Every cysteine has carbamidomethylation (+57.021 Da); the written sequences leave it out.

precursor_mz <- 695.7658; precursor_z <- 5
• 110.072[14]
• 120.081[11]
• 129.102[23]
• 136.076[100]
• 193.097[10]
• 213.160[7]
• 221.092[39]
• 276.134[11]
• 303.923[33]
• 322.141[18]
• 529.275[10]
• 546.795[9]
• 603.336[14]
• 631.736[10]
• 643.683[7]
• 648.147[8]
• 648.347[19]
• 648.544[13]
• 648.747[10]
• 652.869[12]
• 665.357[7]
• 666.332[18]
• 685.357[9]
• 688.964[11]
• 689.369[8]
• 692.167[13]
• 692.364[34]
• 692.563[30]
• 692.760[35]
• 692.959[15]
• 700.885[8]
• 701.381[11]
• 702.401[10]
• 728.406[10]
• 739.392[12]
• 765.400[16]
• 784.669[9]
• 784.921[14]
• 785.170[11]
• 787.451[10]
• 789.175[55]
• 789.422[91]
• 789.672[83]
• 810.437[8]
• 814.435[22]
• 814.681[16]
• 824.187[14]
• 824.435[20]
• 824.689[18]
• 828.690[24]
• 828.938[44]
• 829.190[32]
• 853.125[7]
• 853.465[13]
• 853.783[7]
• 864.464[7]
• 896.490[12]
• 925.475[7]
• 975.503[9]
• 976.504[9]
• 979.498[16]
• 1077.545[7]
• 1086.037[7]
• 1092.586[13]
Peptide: YGTPEELKELVDTAHSMGIVVLLDVVHSHASK - confident
Modified residues: none; Theoretical neutral mass: 3473.7865 Da; Precursor mass error: +1.8 ppm; Intensity explained: 43%; Cleavages seen: 16 of 31
Fragment annotation: 110.072 (H immonium); 129.102 (y1-H2O); 136.076 (Y immonium); 193.097 (a2); 221.092 (b2); 322.141 (b3); 529.275 (y5); 546.795 (y10(2+)); 603.336 (y11(2+)); 643.683 (y18(3+)); 652.869 (y12(2+)); 666.332 (y6); 692.167 (parent-H2O(5+)); 692.364 (parent-NH3(5+)); 692.563 (parent-NH3(5+) 13C); 692.760 (parent-NH3(5+) 13C2); 692.959 (parent-NH3(5+) 13C3); 702.401 (y13(2+)); 739.392 (y21(3+)); 765.400 (y7); 787.451 (y15(2+)); 853.125 (y24(3+)); 853.465 (y24(3+) 13C); 864.464 (y8); 896.490 (y17(2+)); 979.498 (y9); 1086.037 (b20(2+)); 1092.586 (y10)

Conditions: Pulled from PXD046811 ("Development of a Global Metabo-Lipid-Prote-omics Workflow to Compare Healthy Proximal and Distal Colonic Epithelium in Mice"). Species sampled: Mus musculus. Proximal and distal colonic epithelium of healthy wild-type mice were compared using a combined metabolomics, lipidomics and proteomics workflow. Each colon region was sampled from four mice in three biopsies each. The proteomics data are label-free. Recorded for this sample: genotype: wild type; health: healthy. Digested with trypsin. Fragmentation: HCD; instrument: Q Exactive HF-X.